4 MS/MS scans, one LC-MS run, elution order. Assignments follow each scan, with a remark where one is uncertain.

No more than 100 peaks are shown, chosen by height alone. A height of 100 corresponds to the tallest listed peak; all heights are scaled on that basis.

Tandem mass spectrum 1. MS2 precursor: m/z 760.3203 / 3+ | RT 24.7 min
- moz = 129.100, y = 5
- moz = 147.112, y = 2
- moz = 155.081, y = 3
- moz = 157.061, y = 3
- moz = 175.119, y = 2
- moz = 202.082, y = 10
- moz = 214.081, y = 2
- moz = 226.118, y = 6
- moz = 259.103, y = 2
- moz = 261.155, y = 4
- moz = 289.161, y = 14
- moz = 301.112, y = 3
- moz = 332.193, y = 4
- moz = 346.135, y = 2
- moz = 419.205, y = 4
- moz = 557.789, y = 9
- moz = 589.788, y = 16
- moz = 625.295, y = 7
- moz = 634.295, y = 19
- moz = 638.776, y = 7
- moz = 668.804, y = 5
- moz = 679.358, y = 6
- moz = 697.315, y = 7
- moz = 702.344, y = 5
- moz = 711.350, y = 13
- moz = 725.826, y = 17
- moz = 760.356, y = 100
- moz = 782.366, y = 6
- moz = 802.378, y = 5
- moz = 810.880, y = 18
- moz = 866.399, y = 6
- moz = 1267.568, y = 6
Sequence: NSGSSQGLGGS[Phospho]PGSHSHTTMANK
Posterior probability: 98%
Formula: C86H140N31O38PS | Precursor mass error: -1.9 ppm
Fragment matches: 634.30: y12 2+, 810.88: y17-H3PO4 2+, 725.83: y15-H3PO4 2+, 202.08: b2, 697.32: y14-H3PO4 2+, 625.30: y12-H2O 2+, 782.37: y16-H3PO4 2+, 668.80: y13-H3PO4 2+, 802.38: y7, 261.16: y2, 332.19: y3, 155.08: internal PG, 259.10: b3, 147.11: y1, 346.14: b4

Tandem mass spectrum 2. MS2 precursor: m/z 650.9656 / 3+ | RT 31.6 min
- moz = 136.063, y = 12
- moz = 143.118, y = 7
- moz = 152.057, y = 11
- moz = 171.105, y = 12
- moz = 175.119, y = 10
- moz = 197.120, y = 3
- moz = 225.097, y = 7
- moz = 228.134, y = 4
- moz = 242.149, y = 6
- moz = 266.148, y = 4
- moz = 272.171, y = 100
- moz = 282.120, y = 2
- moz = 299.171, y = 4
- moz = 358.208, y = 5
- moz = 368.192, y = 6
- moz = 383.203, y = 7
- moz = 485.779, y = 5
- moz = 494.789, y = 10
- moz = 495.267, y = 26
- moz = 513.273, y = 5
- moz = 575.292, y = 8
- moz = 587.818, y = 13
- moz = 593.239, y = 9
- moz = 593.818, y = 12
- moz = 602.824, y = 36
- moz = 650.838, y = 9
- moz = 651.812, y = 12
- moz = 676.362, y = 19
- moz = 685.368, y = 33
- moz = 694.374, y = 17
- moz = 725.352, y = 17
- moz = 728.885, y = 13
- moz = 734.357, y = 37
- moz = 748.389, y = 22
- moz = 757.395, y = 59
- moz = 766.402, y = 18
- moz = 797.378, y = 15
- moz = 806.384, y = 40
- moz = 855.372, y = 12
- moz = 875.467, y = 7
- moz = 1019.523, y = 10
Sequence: AGLGSPERPPKTS[Phospho]PGS[Phospho]PR
Posterior probability: 55%
Could also be: AGLGS[Phospho]PERPPKTSPGS[Phospho]PR (prob. 20%); AGLGSPERPPKT[Phospho]SPGS[Phospho]PR (prob. 15%)
The fragments leave the site open.
Fragment matches (best match): 272.17: y2, 806.38: y15-H3PO4 2+, 734.36: y13-H3PO4 2+, 495.27: y5-H3PO4, 587.82: b12-NH3 2+, 855.37: y15 2+, 175.12: y1, 593.24: y5, 383.20: internal PER, 368.19: b5-H2O, 242.15: b3, 228.13: internal GLG, 299.17: b4

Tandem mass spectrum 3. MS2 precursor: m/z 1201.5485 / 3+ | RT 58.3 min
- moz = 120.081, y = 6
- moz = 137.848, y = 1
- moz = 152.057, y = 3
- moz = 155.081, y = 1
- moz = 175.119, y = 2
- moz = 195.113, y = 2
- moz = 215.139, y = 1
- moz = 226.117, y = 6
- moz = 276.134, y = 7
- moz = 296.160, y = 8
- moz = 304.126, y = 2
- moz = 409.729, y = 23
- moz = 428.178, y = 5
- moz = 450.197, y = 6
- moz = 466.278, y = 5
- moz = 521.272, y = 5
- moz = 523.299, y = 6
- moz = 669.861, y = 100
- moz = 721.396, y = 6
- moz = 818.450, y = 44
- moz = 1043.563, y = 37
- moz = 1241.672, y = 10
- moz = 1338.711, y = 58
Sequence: SSFQITSVTTDYEGPGS[Phospho]PGASDPPTPQPPTGPPPR
Posterior probability: 50%
Could also be: SSFQITSVTTDYEGPGSPGAS[Phospho]DPPTPQPPTGPPPR (prob. 10%); SSFQITS[Phospho]VTTDYEGPGSPGASDPPTPQPPTGPPPR (prob. 10%); SSFQITSVTTDY[Phospho]EGPGSPGASDPPTPQPPTGPPPR (prob. 5%); other (prob. 25%)
The fragments leave the site open.
Fragment matches (best match): 669.86: y13 2+, 1338.71: y13, 818.45: y8, 1043.56: y10, 409.73: y8 2+, 1241.67: y12, 296.16: internal PPT, 276.13: internal FQ, 523.30: y5, 721.40: y7, 450.20: b4, 226.12: internal PQ, 120.08: imm(F), 466.28: y4, 521.27: internal PPTPQ, 428.18: internal PGASD, 175.12: y1, 304.13: b3-H2O, 195.11: internal PP, 215.14: internal IT, 155.08: internal GP

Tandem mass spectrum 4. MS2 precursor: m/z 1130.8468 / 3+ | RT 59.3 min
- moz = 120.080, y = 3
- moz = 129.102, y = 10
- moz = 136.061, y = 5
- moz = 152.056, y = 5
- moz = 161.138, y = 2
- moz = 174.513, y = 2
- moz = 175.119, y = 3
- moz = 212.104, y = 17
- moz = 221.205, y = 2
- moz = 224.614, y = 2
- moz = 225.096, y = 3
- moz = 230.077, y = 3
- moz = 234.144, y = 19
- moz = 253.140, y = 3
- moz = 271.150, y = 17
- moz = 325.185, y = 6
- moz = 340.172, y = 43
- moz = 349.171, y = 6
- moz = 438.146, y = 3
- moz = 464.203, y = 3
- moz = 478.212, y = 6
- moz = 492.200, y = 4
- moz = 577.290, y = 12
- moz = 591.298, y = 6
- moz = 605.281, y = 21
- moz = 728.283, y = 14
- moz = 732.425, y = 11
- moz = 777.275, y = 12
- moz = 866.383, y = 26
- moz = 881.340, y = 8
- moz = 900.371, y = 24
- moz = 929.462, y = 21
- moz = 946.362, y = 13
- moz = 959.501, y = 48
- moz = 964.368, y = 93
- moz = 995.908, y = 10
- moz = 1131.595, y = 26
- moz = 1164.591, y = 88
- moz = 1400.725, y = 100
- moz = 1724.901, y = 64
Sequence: RNS[Phospho]PM[Oxidation]AQT[Phospho]PPC[Carbamidomethyl]HLPNIPGVTSPGTLIEDSK
Posterior probability: 90%
Formula: C137H226N40O52P2S2 | Precursor mass error: -0.0 ppm
Fragment matches: 1400.73: y14, 964.37: b8-H3PO4, 1724.90: y17, 959.50: y9, 340.17: b3-H3PO4, 605.28: internal PPC[Carbamidomethyl]HL, 234.14: y2, 212.10: internal PN, 271.15: b2, 728.28: b12-H3PO4 2+, 777.28: b12 2+, 129.10: y1-H2O, 995.91: b16 2+, 881.34: b7, 325.19: internal LPN, 478.21: y4, 349.17: y3, 591.30: y5, 492.20: internal PPC[Carbamidomethyl]H, 438.15: b3, 253.14: b2-H2O

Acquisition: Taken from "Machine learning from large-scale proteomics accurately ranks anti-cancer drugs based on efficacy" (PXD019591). Sample source (organism): Homo sapiens. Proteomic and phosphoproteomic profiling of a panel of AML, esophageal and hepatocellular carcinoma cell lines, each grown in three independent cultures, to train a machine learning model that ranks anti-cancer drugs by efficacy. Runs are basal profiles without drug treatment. Conditions of this sample: material: cancer cell line. The proteins had been digested by trypsin. The measurements were made on Q Exactive Plus.